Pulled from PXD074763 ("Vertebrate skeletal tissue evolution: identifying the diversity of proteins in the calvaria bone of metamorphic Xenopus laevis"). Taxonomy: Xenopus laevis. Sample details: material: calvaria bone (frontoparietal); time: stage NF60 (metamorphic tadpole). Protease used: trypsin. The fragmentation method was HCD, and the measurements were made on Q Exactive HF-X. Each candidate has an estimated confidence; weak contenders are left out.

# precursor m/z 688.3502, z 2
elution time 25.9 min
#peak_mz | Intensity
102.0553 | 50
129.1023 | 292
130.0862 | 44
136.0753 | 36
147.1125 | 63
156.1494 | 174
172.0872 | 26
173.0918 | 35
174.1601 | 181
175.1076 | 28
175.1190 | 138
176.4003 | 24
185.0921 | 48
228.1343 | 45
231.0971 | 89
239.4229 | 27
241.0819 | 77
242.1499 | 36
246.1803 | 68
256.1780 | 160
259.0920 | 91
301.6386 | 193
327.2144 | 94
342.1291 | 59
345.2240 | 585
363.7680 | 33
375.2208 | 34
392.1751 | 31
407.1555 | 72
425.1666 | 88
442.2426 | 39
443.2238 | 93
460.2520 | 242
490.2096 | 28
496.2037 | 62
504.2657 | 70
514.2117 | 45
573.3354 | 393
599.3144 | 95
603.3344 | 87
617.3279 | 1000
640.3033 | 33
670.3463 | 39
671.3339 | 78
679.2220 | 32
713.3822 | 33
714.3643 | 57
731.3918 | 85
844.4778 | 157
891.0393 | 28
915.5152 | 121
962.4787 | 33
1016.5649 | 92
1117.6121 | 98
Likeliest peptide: EETTALQVEEVK (very high)
Modified residues: none; Calculated mass: 1374.6878 Da; Error: -1.4 ppm; Bond coverage: 10 of 11; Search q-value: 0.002; Neutral mass: 1374.686 Da
Peak identities:
129.1023 → y1-H2O
844.4778 → y7
915.5152 → y8
1117.6121 → y10
1016.5649 → y9
259.0920 → b2
231.0971 → a2
603.3344 → y5
731.3918 → y6
241.0819 → b2-H2O
504.2657 → y4
246.1803 → y2
147.1125 → y1
342.1291 → b3-H2O
714.3643 → y6-NH3
102.0553 → a1
514.2117 → b5-H2O
130.0862 → y1-NH3
375.2208 → y3
713.3822 → y6-H2O